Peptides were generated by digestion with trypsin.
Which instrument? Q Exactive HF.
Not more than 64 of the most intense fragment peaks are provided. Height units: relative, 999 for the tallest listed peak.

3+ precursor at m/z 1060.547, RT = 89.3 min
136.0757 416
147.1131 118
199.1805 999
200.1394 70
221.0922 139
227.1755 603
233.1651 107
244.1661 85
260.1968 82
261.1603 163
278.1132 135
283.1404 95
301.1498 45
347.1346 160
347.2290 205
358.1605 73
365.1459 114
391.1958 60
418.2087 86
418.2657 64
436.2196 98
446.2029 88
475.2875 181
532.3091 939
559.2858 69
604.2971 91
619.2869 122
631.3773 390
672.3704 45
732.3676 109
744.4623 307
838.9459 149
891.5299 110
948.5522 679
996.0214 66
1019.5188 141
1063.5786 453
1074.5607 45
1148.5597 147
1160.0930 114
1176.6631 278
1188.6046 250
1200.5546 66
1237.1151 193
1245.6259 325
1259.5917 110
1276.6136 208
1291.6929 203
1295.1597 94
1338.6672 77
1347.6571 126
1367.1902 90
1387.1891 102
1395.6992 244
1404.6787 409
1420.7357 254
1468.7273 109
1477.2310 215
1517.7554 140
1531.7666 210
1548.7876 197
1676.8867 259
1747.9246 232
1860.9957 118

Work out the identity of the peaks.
{"y1": 147.1131, "y2": 260.1968, "y3": 347.2290, "y4": 418.2657, "y5": 475.2875, "y6": 532.3091, "y7": 631.3773, "y8": 744.4623, "y9": 891.5299, "y10": 948.5522, "y11": 1063.5786, "y12": 1176.6631, "y13": 1291.6929, "y14": 1420.7357, "y15": 1548.7876, "y16": 1676.8867, "y16(2+)": 838.9459, "y17": 1747.9246, "y18": 1860.9957, "y21(2+)": 1074.5607, "y23(2+)": 1160.0930, "y24(2+)": 1188.6046, "y25(2+)": 1245.6259, "y26(2+)": 1295.1597, "y27(2+)": 1338.6672, "y28(2+)": 1367.1902, "y29(2+)": 1395.6992, "y30(2+)": 1477.2310, "b2": 227.1755, "y15-NH3": 1531.7666, "y25-NH3(2+)": 1237.1151, "y29-NH3(2+)": 1387.1891, "y30-NH3(2+)": 1468.7273, "b7-H2O": 672.3704, "a2": 199.1805, "internal AK": 200.1394, "internal YG": 221.0922, "internal YGG": 278.1132, "internal SVN-H2O": 283.1404, "internal SVN": 301.1498, "internal EDI": 358.1605, "internal YGGS": 365.1459, "internal IYGG": 391.1958, "immonium Y": 136.0757}

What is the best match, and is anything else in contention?
- IIYGGSVNGGNSAELAKQEDIDGFLVGGASLK (0.99)
Likely also present: IFVDELGAQESSLLNC[Carbamidomethyl]TPK/2 at m/z 1061.03, with y2 244.1661, b2 261.1603, b5 604.2971, y5 619.2869, y6 732.3676, y9 1019.5188, y10 1148.5597, b12 1276.6136, y12 1347.6571, y13 1404.6787, y14 1517.7554